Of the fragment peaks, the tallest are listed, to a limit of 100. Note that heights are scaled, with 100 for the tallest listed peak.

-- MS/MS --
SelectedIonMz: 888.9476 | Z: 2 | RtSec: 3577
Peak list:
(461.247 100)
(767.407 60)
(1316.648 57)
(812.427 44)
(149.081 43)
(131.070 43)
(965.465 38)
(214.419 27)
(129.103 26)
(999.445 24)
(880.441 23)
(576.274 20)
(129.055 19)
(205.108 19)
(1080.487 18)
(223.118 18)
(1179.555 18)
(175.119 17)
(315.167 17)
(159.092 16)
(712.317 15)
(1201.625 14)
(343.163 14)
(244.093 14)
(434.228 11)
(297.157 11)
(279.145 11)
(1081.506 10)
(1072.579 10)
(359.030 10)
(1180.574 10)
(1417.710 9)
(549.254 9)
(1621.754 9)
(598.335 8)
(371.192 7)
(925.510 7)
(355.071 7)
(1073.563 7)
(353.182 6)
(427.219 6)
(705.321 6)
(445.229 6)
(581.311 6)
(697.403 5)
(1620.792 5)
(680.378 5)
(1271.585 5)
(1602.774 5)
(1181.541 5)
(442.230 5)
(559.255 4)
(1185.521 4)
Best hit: AGDVVRVDIFEDTQGR
Confidence: firm, 99%
PTMs: none; Monoisotopic mass: 1775.8802 Da; Precursor error: +0.2 ppm; Explained intensity: 58%; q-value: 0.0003; Source protein: Single-strand telomeric DNA-binding protein GBP2, putative (PF3D7_1006800, Q8IJX3); Location: 35-50; Measured neutral mass: 1775.881 Da; Residues the ladder does not order: A1-D3, Q14-G15
Fragment ions: y1+ 175.119 | y4+ 461.247 | y5+ 576.274 | y6+ 705.321 | y8+ 965.465 | y9+ 1080.487 | y10+ 1179.555 | y13++ 767.407 | b3+ 244.093 | b4+ 343.163 | b5+ 442.230 | b6+ 598.335 | b7+ 697.403 | b8+ 812.427 | b9+ 925.510 | b10+ 1072.579 | b11+ 1201.625 | b12+ 1316.648 | b13+ 1417.710 | b15+ 1602.774 | y5-NH3+ 559.255 | b6-NH3+ 581.311 | b7-NH3+ 680.378 | a4+ 315.167 | prec-NH3++ 880.441 | int(GDVV) 371.192

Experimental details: Organism: Plasmodium falciparum 3D7. Experimental condition: strain: 3D7. enzyme=trypsin. The fragmentation method was HCD, and the measurements were made on Q Exactive HF-X.